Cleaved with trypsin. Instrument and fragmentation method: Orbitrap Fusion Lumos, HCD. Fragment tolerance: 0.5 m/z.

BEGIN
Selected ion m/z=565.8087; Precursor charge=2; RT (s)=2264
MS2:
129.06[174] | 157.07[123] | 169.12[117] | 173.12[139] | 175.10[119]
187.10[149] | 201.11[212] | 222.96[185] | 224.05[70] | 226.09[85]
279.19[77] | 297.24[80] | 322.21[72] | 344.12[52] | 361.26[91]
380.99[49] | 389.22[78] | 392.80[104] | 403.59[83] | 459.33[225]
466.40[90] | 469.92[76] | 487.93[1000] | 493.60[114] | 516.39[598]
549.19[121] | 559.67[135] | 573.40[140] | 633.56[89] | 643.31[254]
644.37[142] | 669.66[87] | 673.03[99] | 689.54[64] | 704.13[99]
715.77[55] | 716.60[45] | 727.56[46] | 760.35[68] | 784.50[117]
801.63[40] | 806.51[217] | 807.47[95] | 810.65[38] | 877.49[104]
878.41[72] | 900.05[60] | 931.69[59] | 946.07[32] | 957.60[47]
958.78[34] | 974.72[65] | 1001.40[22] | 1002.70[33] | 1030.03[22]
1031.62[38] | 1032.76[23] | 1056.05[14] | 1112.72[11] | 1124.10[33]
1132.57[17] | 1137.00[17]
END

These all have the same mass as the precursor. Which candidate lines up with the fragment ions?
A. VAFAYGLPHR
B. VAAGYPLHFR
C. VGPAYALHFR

Best fit: C

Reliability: firm, 99%
Labelled peaks: y8++ at 487.93 | y9++ at 516.39 | y5 at 643.31 | y3 at 459.33 | y6 at 806.51 | a2 at 129.06 | b2 at 157.07 | y1 at 175.10 | y7 at 877.49 | y6 isotope at 807.47 | a3 at 226.09 | y6++ at 403.59 | a4 at 297.24 | y2 at 322.21 | y7 isotope at 878.41 | y8 at 974.72 | y8-NH3 at 957.60 | y9 at 1031.62 | y8-NH3 isotope at 958.78 | y9 isotope at 1032.76